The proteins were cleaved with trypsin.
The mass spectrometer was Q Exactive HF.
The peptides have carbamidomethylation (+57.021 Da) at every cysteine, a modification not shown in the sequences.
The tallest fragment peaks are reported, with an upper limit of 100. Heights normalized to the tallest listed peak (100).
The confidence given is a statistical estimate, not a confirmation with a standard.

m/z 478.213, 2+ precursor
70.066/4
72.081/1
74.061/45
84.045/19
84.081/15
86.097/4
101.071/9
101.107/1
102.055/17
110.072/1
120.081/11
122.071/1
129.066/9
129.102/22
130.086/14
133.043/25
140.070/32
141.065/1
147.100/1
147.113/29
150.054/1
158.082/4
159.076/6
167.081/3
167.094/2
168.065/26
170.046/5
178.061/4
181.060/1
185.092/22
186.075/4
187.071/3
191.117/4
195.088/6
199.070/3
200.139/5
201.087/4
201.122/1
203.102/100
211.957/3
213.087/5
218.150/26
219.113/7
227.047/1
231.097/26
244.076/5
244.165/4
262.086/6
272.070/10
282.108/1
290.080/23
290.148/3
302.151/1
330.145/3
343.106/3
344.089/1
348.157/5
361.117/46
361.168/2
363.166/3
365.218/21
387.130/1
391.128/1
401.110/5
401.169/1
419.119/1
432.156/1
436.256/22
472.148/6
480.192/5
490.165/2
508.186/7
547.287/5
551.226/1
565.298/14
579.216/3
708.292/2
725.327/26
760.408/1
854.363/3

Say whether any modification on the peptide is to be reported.
None to report.

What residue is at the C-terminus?
Lysine, symbol K.

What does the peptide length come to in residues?
8 amino acid residues.

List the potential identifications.
TECEAFAK
Est. probability: 99%
Also possible: -

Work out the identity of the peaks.
74.06 = a1 | 84.05 = imm. E-18 | 84.08 = imm. K-17 | 101.11 = imm. K | 102.06 = imm. E | 120.08 = imm. F | 129.10 = y1-18 | 130.09 = y1-17 | 133.04 = imm. C(cam) | 147.11 = y1 | 191.12 = AF-28 internal | 200.14 = y2-18 | 201.09 = EA internal | 201.12 = y2-17 | 203.10 = a2 | 213.09 = b2-18 | 218.15 = y2 | 219.11 = AF internal | 231.10 = b2 | 262.09 = EC-28 internal | 272.07 = EC-18 internal | 290.08 = EC internal | 290.15 = AFA internal | 330.15 = EAF-18 internal | 343.11 = CEA-18 internal | 348.16 = EAF internal | 361.12 = CEA internal | 363.17 = y6^2+ | 365.22 = y3 | 391.13 = b3 | 401.11 = ECE-18 internal | 419.12 = ECE internal | 436.26 = y4 | 508.19 = CEAF internal | 547.29 = y5-18 | 565.30 = y5 | 725.33 = y6 | 854.36 = y7

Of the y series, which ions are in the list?
y1, y2, y3, y4, y5, y6 and y7.

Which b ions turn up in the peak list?
b2 and b3.

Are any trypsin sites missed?
Missed sites: 0.

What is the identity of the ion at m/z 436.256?
The signal at m/z 436.256 corresponds to y4, namely the last 4 residues (AFAK), charge 1+.